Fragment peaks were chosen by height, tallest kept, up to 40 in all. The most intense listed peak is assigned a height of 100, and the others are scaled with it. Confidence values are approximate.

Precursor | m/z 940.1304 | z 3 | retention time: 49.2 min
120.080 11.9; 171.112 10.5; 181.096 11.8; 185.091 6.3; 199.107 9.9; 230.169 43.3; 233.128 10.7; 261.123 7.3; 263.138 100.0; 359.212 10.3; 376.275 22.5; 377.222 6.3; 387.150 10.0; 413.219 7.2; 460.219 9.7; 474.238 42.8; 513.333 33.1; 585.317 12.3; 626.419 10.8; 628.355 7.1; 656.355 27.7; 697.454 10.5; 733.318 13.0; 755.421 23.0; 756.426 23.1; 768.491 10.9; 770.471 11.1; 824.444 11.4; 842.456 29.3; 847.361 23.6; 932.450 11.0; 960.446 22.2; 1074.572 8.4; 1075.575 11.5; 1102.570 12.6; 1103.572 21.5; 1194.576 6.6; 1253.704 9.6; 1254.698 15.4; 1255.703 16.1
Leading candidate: [+229.1629]-EN[+0.9840]GSDNLPSSAGSGDK[+229.1629]PLSDPAPF (good)
Modified residues: a TMT 6/10/11-plex tag on the N-terminus, deamidation on N2 and a TMT 6/10/11-plex tag on K16; Molecular formula: C115[13C]8H190N28[15N]2O45; Calculated mass: 2817.3710 Da; Error: -0.6 ppm; Explained intensity: 42%; Bond coverage: 7 of 23; Protein: Tumor protein D54 (TPD52L2, O43399); Location: 183-206; Protein's organism: Homo sapiens; Precursor neutral mass: 2817.369 Da; Residues the ladder does not order: G3-D5, P8-D20, P21-A22, P23-F24
Fragment matches: 120.080 = immonium F; 230.169 = whole tag; 263.138 = y2; 359.212 = b1; 413.219 = y4-18; 474.238 = b2; 733.318 = b5; 847.361 = b6; 932.450 = a7; 960.446 = b7; 1194.576 = b20(2+)

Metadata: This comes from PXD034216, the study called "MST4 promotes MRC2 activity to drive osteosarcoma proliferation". Origin (species): Homo sapiens. Conditions of this sample: strain: SaOS-2; material: osteosarcoma cells; tmt mix: MST4 overexpression and empty vector control, three replicates each. Proteins were proteolysed with trypsin. Precursors were fragmented using HCD; instrument: Orbitrap Fusion.